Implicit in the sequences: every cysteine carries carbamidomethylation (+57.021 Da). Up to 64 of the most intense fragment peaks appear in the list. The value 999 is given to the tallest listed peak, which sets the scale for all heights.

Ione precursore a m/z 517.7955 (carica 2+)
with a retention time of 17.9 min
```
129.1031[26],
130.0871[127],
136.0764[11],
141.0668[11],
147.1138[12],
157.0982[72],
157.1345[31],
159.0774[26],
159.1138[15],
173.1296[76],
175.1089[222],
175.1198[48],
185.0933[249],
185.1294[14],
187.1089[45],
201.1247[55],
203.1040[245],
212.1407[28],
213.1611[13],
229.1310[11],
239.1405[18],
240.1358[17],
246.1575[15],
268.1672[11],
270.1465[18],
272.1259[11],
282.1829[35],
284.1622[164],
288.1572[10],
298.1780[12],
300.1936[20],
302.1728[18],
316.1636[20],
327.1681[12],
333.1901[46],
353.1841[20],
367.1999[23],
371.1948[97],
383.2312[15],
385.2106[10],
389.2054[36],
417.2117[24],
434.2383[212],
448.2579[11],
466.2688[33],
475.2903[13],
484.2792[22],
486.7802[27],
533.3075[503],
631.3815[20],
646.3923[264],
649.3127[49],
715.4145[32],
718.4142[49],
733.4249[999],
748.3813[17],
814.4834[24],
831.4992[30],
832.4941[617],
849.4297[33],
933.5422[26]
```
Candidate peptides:
  TTVSIVTSAR (99%)
PTMs: none | Bonds covered: 9 of 9 | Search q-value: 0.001 | Species: Kuenenia stuttgartiensis
Marked peaks: {"175.1198": "y1", "246.1575": "y2", "333.1901": "y3", "434.2383": "y4", "533.3075": "y5", "646.3923": "y6", "733.4249": "y7", "832.4941": "y8", "933.5422": "y9", "203.1040": "b2", "302.1728": "b3", "389.2054": "b4", "229.1310": "y2-NH3", "316.1636": "y3-NH3", "417.2117": "y4-NH3", "715.4145": "y7-H2O", "814.4834": "y8-H2O", "185.0933": "b2-H2O", "284.1622": "b3-H2O", "371.1948": "b4-H2O", "484.2792": "b5-H2O", "175.1089": "a2", "141.0668": "SA-H2O internal", "159.0774": "SA internal", "159.1138": "VS-CO internal", "173.1296": "TV-CO internal", "187.1089": "VS internal", "201.1247": "TV internal", "213.1611": "IV internal", "270.1465": "TVS-H2O internal", "282.1829": "VSI-H2O internal", "288.1572": "TVS internal", "300.1936": "VSI internal"}

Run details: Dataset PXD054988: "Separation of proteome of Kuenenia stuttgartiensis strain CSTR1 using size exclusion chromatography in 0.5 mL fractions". The sample analysed here came from Candidatus Kuenenia stuttgartensis. Experimental condition: run type: fraction series; strain: CSTR1; material: cell extract; extract: size exclusion fraction F3 (0.5 mL); fraction: F3. enzyme=trypsin. Fragment spectra were generated by HCD and measured on Orbitrap Fusion.